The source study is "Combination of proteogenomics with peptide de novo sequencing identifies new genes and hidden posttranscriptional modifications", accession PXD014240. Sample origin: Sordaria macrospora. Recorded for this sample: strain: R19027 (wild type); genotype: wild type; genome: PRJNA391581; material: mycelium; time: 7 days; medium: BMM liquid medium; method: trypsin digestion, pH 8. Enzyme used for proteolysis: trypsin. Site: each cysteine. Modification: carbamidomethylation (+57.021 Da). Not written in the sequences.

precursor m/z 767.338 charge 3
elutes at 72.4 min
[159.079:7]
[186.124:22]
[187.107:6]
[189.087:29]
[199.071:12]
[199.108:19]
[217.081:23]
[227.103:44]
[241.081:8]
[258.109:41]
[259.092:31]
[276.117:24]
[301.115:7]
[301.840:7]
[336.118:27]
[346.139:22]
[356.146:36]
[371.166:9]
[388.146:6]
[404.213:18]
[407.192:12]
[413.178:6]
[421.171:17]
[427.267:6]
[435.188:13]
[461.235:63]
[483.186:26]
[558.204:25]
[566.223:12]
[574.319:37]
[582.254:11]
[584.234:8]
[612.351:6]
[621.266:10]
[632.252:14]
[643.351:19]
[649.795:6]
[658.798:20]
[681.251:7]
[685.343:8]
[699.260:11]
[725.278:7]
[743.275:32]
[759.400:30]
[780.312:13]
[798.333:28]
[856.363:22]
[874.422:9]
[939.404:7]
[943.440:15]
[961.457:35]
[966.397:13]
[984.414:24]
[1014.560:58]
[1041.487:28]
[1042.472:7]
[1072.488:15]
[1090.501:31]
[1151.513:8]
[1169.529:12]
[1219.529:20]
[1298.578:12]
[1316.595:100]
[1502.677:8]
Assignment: DTFGYDVWPEESDGQLGKQE [99%]
Modified residues: none
Calculated mass: 2298.9917 Da
Intensity explained: 77%
Bonds covered: 15 of 19
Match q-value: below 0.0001
Source protein: NADP-dependent oxidoreductase domain-containing protein (SMACR_05610, A0A8S8ZPD0)
Residues: 312-331
Organism: Sordaria macrospora
Precursor neutral mass: 2298.992 Da
Stretches of unproven order: D1-T2, F3-G4, G14-Q15, Q19-E20
Fragment ions: {"int GK": 186.124, "a2": 189.087, "b2-H2O": 199.071, "int PE-CO": 199.108, "b2": 217.081, "int PE": 227.103, "y2-H2O": 258.109, "y2-NH3": 259.092, "y2": 276.117, "int DGQ": 301.115, "int GYD": 336.118, "b3-H2O": 346.139, "int PEE": 356.146, "int SDGQ": 388.146, "y3": 404.213, "b4": 421.171, "int QLGK": 427.267, "int GYDV": 435.188, "y4": 461.235, "int FGYD": 483.186, "int PEESD": 558.204, "b5-H2O": 566.223, "y5": 574.319, "b5": 584.234, "y12-H2O^2": 649.795, "y12^2": 658.798, "b6-H2O": 681.251, "y6-NH3": 685.343, "b6": 699.260, "y7": 759.400, "b7-H2O": 780.312, "b7": 798.333, "y8": 874.422, "y9-H2O": 943.440, "y9": 961.457, "b8-H2O": 966.397, "b8": 984.414, "y18^2": 1042.472, "y10-H2O": 1072.488, "y10": 1090.501, "y11": 1219.529, "y12-H2O": 1298.578, "y12": 1316.595, "y13": 1502.677}